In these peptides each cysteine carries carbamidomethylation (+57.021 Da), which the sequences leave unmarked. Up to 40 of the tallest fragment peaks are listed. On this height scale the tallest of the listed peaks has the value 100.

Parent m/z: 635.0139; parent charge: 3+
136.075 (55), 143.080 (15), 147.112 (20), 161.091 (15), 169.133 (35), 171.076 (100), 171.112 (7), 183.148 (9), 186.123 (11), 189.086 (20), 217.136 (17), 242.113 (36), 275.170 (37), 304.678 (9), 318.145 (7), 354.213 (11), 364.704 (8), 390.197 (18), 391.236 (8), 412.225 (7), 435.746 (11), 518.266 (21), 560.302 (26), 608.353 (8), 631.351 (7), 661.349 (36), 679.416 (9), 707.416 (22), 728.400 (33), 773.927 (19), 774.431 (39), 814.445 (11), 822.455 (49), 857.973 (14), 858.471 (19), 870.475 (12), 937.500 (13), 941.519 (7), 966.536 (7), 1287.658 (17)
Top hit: STAPTGRPVVYLTGIDGAK
Estimated confidence: near certain
Elemental formula: C84H139N23O27 | Theoretical neutral mass: 1902.0211 Da | Backbone bonds with an ion: 10 of 18 | Observed mass: 1902.020 Da | Order taken from the database: S1-T2, T5-V10, G14-I15, G17-A18
What each peak is:
147.112	y1
275.170	y3
390.197	y4
560.302	y6
661.349	y7
774.431	y8
937.500	y9
773.927	y15++
822.455	y16++
857.973	y17++
189.086	b2
966.536	b10
171.076	b2-H2O
242.113	b3-H2O
161.091	a2
171.112	int GI
608.353	int PTGRPV
136.075	Imm-Y
858.471	y17++ iso1

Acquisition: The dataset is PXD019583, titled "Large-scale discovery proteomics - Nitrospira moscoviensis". The biological source of the sample is Nitrospira moscoviensis. Conditions of this sample: run type: fraction series; strain: M-1; genome: NZ_CP011801.1; material: cells; medium: NOB mineral salts medium with nitrite; setting: membrane bioreactor, steady state; extract: soluble protein fraction, high pH reversed-phase fractionated; fraction: high pH fraction 8. Enzyme used for proteolysis: trypsin. The spectra were recorded on Q Exactive.